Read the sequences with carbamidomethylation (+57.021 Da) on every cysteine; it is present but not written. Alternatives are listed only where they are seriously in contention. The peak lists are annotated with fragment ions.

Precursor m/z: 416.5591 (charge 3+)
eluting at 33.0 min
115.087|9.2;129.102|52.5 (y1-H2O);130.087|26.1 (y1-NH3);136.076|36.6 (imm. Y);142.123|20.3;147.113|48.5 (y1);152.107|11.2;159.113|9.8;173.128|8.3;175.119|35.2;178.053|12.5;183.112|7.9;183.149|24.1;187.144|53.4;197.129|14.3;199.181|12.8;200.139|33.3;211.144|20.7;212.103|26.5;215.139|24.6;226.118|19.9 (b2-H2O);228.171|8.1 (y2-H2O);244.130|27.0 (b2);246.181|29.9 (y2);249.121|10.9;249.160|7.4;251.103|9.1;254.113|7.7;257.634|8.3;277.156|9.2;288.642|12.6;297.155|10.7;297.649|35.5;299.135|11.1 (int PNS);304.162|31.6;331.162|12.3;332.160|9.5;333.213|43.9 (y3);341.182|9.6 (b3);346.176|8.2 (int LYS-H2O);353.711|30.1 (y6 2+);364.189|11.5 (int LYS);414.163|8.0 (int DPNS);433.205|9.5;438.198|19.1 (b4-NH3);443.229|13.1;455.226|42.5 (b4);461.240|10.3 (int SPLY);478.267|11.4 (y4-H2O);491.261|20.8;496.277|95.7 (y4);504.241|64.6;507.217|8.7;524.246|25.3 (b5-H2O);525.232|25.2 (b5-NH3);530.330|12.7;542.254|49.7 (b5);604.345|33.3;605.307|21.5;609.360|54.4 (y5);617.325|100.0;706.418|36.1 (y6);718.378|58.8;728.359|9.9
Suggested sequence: KDPNSPLYSVK
Estimated probability: 0.99
Elemental formula: C56H90N14O18
Precursor error: -0.2 ppm
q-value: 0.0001
Measured neutral mass: 1246.655 Da

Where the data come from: Enzyme used for proteolysis: trypsin. The instrument was Q Exactive, and the fragmentation method was HCD.